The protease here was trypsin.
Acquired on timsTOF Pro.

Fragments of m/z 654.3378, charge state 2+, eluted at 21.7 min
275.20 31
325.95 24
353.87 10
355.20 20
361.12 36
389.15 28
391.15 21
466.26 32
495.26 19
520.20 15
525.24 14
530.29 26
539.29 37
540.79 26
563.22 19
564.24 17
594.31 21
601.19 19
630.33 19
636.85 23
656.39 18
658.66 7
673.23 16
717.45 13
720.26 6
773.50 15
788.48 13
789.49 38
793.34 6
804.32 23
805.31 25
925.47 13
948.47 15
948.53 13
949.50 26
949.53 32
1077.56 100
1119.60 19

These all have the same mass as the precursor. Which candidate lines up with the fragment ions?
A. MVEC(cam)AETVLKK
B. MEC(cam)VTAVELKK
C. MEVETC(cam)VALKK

Answer: A

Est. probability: 0.99
Matched peaks: [(275.20, "y2"), (361.12, "int EC(cam)A"), (389.15, "int VEC(cam)"), (466.26, "y8-NH3^2"), (520.20, "b4"), (530.29, "y9-H2O^2"), (539.29, "y9^2"), (717.45, "y6"), (720.26, "b6"), (788.48, "y7"), (948.53, "y8"), (1077.56, "y9")]